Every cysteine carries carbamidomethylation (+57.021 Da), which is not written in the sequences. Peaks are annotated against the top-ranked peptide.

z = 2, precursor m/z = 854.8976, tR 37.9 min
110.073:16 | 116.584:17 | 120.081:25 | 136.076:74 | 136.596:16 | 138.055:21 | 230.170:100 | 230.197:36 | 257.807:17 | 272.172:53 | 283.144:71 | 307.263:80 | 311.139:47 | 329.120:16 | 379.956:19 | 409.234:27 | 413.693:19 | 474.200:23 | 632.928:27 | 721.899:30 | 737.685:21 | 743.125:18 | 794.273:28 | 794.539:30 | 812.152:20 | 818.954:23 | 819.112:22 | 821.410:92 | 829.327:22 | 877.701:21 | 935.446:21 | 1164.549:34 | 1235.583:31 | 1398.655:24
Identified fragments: 272.17 [y2], 409.23 [y3], 821.41 [y6], 935.45 [y7], 1164.55 [y9], 1235.58 [y10], 1398.66 [y11], 311.14 [b2], 474.20 [b3], 283.14 [a2], 110.07 [Imm-H], 120.08 [Imm-F], 136.08 [Imm-Y]
Assignment: FYYATQNPEWHPR - confident
Molecular formula: C81H105N21O21
Error: +0.7 ppm
Share of listed intensity explained: 47%
Bonds covered: 7 of 12
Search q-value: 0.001
Precursor neutral mass: 1707.781 Da

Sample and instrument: Sample origin: Ixodes ricinus. The study asks whether mouse blood proteins taken up by Ixodes ricinus larvae persist through moulting into nymphs and during later starvation, which is relevant to alpha-Gal sensitisation by ticks. Larvae were fed on mice and moulted into nymphs, and pooled nymphs were analysed at 0, 10 and 20 weeks of starvation. Unfed larvae served as the negative control. The sample: material: whole tick protein extract (pooled ticks). Protease for the digest: trypsin. The instrument in this experiment was Q Exactive HF; ions were fragmented by HCD.